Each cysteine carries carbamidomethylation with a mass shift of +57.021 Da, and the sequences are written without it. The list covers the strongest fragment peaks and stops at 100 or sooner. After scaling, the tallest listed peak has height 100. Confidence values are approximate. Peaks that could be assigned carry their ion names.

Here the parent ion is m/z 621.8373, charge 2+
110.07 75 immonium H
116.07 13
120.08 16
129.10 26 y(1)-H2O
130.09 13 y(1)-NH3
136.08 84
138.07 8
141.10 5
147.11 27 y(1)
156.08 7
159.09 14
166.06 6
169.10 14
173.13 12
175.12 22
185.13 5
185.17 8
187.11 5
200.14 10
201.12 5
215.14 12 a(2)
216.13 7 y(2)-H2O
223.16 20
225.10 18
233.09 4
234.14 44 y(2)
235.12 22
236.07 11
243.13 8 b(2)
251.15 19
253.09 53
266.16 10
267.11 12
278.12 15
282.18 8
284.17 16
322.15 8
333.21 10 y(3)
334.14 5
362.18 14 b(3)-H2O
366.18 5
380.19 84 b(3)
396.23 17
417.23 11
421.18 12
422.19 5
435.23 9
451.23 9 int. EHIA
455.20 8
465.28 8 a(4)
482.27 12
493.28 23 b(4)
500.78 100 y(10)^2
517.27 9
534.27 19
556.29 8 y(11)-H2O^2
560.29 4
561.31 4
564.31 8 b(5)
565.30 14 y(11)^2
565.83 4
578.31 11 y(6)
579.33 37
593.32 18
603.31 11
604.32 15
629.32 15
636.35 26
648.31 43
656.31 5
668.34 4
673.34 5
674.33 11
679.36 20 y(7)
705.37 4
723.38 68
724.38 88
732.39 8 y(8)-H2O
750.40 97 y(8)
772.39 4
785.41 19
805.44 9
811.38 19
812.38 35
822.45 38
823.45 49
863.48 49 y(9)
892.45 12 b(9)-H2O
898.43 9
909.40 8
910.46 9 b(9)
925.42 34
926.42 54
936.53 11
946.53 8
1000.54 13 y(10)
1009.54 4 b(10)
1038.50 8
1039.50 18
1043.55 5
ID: LEHIATSSAVSK
Confidence in the match: 0.99
Chemical formula: C53H91N15O19; Calculated monoisotopic mass: 1241.6616 Da; Intensity explained: 36%; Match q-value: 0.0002

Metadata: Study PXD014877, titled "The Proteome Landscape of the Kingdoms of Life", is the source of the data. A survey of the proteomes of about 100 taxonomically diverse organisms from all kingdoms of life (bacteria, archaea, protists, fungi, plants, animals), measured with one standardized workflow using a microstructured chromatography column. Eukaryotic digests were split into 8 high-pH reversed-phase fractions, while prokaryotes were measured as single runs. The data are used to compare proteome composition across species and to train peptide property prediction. Conditions of this sample: organism: Gallus gallus; fraction: high-pH fraction 7. enzyme=trypsin. Instrument: Q Exactive (fragmentation by HCD).